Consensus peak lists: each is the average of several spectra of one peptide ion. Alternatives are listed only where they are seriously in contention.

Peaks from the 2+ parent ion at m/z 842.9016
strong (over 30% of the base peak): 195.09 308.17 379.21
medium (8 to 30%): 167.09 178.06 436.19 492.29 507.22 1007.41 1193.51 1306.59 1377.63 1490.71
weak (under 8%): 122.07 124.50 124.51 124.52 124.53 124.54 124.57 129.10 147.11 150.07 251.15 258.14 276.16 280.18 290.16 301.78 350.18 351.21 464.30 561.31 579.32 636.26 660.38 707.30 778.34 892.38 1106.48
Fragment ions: y1 +K (147.11); y2 +E (276.16); y3 +C[Carbamidomethyl] (436.19); y4 +A (507.22); y5 +E (636.26); y6 +A (707.30); y7 +A (778.34); y8 +N (892.38); y9 +D (1007.41); y10 +V (1106.48); y11 +S (1193.51); y12 +L (1306.59); y13 +A (1377.63); y14 +I (1490.71); b2 +GH (195.09); b3 +I (308.17); b4 +A (379.21); b5 +L (492.29); b6 +S (579.32); y1-H2O (129.10); y2-H2O (258.14); b3-H2O (290.16); b6-H2O (561.31); b7-H2O (660.38); a2 (167.09); a3 (280.18); a4 (351.21); a5 (464.30); internal HI (251.15)
First choice: GHIALSVDNAAEAC[Carbamidomethyl]EK - 0.99
Modifications: carbamidomethylation on C14
Elemental formula: C69H113N21O26S
Intensity explained: 85%
Bond coverage: 14 of 15
Organism: Escherichia coli
Order taken from the database: G1-H2

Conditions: The sample under study is from Escherichia coli. Fragmentation technique: HCD.